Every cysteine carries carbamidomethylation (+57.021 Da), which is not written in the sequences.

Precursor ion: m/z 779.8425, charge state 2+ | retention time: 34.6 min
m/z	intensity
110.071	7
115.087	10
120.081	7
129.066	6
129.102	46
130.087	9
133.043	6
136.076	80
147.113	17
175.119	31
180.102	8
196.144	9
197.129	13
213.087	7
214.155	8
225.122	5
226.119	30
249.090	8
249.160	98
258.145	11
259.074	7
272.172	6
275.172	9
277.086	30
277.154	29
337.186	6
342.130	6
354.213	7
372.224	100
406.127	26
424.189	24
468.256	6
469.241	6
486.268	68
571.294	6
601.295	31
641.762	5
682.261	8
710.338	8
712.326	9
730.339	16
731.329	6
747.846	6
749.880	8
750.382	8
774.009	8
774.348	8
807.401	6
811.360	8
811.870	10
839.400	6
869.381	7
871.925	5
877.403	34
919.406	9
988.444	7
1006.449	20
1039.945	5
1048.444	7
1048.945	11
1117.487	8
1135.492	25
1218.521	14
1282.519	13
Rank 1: YIM(+15.99)EEFEDNPQK
Assignment confidence: near certain, 99%
Molecular formula: C68H99N15O25S
Theoretical neutral mass: 1557.6657 Da
Bond coverage: 10 of 11
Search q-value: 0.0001
Measured neutral mass: 1557.670 Da
Ion assignments: 147.11 -> y1, 275.17 -> y2, 372.22 -> y3, 486.27 -> y4, 601.30 -> y5, 730.34 -> y6, 877.40 -> y7, 1006.45 -> y8, 1135.49 -> y9, 1282.52 -> y10, 641.76 -> y10++, 277.15 -> b2, 424.19 -> b3, 129.10 -> y1-H2O, 130.09 -> y1-NH3, 258.15 -> y2-NH3, 354.21 -> y3-H2O, 468.26 -> y4-H2O, 469.24 -> y4-NH3, 712.33 -> y6-H2O, 988.44 -> y8-H2O, 1117.49 -> y9-H2O, 1218.52 -> y10-CH4SO, 249.16 -> a2, 747.85 -> p-CH4SO++, 226.12 -> internal-PQ, 249.09 -> internal-M(+15.99)E-CO, 259.07 -> internal-M(+15.99)E-H2O, 277.09 -> internal-M(+15.99)E, 406.13 -> internal-M(+15.99)EE, 120.08 -> Imm-F, 136.08 -> Imm-Y

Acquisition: Biological source: Moorella thermoacetica ATCC 39073. Recorded for this sample: strain: ATCC 39073; material: spores; treatment: sporulation at 55 °C; medium: meat liver agar; extract: total spore protein extract. Proteolytic enzyme: trypsin. Precursors were fragmented using HCD; instrument: Exactive Plus.